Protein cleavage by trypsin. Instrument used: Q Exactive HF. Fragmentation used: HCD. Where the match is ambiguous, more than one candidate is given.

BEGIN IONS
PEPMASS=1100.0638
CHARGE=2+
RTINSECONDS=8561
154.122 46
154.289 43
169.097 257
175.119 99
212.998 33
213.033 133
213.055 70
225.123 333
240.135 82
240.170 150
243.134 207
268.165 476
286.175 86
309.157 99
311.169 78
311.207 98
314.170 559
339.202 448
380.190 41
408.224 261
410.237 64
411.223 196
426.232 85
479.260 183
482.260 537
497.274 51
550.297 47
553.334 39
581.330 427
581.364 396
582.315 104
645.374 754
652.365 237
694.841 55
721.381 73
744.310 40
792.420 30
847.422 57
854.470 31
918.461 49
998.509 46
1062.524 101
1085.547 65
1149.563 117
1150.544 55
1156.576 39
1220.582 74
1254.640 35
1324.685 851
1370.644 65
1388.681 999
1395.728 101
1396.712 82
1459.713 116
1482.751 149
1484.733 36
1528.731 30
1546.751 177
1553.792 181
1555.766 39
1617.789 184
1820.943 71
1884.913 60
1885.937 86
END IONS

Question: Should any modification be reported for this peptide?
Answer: Yes, modified as follows: oxidation on M22.

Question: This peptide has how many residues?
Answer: Peptide length = 24 residues.

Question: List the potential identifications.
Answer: ATAAPAVASAPAASGSASDPLM(ox)LR, 99%

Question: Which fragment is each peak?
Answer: 175.119 = y1, 645.374 = y5, 847.422 = y7, 918.461 = y8, 1062.524 = y10, 1149.563 = y11, 1220.582 = y12, 1388.681 = y14, 694.841 = y14^2, 1459.713 = y15, 1546.751 = y16, 1617.789 = y17, 1884.913 = y20, 582.315 = b7, 854.470 = y8-64, 1324.685 = y14-64, 1482.751 = y16-64, 1528.731 = y16-18, 1553.792 = y17-64, 1820.943 = y20-64, 240.135 = internal AAP, 268.165 = internal PAV, 311.169 = internal AAPA, 339.202 = internal APAV, 426.232 = internal PAVAS, 497.274 = internal PAVASA